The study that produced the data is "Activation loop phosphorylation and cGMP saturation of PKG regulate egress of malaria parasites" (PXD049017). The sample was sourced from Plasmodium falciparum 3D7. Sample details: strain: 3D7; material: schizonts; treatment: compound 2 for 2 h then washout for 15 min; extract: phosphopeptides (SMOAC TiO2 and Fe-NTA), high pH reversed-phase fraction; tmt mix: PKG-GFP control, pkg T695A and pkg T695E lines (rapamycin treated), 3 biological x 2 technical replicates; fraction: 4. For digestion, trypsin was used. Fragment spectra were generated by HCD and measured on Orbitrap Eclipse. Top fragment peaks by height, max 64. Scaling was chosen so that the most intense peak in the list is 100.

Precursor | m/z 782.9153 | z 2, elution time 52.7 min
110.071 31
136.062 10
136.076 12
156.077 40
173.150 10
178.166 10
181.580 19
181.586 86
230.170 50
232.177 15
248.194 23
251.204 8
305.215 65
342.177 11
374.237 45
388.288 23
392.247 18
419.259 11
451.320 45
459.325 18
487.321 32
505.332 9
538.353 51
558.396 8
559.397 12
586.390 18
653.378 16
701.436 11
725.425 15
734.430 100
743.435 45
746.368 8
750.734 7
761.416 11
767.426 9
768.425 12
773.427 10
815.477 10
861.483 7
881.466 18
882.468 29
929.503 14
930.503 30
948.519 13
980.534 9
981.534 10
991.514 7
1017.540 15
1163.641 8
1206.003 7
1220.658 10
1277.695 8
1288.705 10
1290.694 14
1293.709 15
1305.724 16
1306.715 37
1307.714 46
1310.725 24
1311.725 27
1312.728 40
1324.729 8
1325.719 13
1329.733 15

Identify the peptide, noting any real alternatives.
[TMTpro]-S[Phospho]LVNNDSK[TMTpro] (prob. 0.99)

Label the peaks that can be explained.
305.215 = tag ion, 451.320 = y1, 487.321 = b2-H3PO4, 538.353 = y2, 586.390 = b3-H3PO4, 653.378 = y3, 767.426 = y4, 881.466 = y5, 929.503 = b6-H3PO4, 980.534 = y6, 981.534 = y6 iso1

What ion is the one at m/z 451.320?
m/z 451.320 is due to y1, that is, the last residue (K), charge 1+.

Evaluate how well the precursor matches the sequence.
That is an error of +0.4 ppm, since the calculated m/z is 782.9150.

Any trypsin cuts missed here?
There are none.